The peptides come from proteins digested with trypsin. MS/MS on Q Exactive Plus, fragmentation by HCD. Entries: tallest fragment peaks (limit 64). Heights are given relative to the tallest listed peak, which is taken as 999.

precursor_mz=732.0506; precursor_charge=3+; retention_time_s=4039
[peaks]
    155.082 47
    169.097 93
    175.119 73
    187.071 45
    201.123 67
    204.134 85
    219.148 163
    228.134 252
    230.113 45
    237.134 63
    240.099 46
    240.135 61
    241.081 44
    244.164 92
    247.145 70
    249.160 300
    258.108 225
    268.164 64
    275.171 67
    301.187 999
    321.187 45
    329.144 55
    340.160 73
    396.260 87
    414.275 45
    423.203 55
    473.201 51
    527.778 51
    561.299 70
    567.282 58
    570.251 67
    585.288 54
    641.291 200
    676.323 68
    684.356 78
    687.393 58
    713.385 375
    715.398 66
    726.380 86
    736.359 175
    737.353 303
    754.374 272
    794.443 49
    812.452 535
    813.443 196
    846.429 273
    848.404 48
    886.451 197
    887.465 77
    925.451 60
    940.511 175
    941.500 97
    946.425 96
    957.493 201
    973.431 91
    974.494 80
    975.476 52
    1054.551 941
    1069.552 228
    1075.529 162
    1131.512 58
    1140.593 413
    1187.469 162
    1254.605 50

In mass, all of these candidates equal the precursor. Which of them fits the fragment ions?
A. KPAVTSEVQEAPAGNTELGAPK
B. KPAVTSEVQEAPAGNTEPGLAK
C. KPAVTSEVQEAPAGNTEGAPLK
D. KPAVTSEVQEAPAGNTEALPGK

The peptide is KPAVTSEVQEAPAGNTEALPGK (D). Per candidate, the matched b and y ions number 13 for A, 12 for B, 12 for C and 15 for D.

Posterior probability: 0.99
Fragment annotation: y3 at 301.187 | y11 at 1054.551 | b8 at 812.452 | b11 at 1140.593 | b7 at 713.385 | b5^2+ at 249.160 | int. VQ at 228.134 | b10 at 1069.552 | int. QE at 258.108 | y10 at 957.493 | y9 at 886.451 | b9 at 940.511 | int. PA at 169.097 | b4 at 396.260 | prec-NH3^3+ at 726.380 | y2 at 204.134 | int. PAGN at 340.160 | int. VT at 201.123 | int. PAGNTE at 570.251 | y7 at 715.398 | int. PAV at 268.164 | int. APA at 240.135 | int. QEA at 329.144 | int. PAVTSE at 585.288 | y11^2+ at 527.778 | b8-H2O at 794.443 | int. PG at 155.082 | int. QE-H2O at 240.099 | y4 at 414.275 | int. QE-CO at 230.113